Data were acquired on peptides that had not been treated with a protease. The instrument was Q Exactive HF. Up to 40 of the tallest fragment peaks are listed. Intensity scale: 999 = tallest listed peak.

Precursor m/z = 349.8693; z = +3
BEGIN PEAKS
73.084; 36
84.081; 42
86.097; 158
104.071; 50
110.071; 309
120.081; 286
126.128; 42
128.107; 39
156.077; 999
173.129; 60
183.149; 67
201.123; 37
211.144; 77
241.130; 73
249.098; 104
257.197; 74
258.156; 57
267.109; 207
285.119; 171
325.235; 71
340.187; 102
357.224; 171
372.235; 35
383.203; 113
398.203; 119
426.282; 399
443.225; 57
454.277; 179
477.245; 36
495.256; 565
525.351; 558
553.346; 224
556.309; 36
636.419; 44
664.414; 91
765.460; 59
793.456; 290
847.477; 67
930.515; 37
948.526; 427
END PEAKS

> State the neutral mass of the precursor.
1046.586 Da [(m/z − 1.00728) × 3].

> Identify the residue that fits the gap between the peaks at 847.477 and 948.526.
With a residue mass of 101.048, threonine (T) matches the gap of 101.049.

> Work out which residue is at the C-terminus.
Histidine (H)

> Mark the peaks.
- 156.077: y1
- 495.256: y4
- 525.351: a5
- 948.526: y8
- 426.282: a4
- 110.071: Imm-H
- 553.346: b5
- 267.109: y2-H2O
- 454.277: b4
- 285.119: y2
- 357.224: b3
- 86.097: Imm-L/I
- 398.203: y3
- 340.187: internal PLE
- 211.144: internal PL
- 183.149: internal PL-CO
- 847.477: y7
- 173.129: a2
- 258.156: internal TR
- 201.123: b2
- 930.515: y8-H2O
- 477.245: y4-H2O

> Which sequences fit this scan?
VTRPVPLEH, very strong, 99%